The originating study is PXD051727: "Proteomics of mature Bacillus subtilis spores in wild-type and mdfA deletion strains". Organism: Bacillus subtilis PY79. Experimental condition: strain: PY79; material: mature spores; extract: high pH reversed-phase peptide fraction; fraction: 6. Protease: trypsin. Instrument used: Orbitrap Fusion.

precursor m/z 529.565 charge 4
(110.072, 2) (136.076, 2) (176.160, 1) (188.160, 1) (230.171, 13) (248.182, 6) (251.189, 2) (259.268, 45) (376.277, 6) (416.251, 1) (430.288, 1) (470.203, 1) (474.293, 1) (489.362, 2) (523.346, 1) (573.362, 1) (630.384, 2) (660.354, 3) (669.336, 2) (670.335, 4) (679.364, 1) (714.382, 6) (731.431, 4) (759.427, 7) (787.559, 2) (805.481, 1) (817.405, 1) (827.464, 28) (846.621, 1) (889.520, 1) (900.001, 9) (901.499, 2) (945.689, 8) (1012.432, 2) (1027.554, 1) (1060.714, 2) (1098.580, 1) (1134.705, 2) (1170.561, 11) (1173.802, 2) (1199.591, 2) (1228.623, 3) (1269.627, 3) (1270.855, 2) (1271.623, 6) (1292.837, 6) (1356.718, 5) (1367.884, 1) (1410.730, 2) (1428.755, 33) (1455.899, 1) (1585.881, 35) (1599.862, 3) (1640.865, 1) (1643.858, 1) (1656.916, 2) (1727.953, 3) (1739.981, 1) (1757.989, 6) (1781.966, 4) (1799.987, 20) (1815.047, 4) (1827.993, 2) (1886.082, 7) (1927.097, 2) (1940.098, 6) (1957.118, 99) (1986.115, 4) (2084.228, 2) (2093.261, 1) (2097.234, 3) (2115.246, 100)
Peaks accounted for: nothing assigned
Best match: not identified
Precursor neutral mass: 2114.231 Da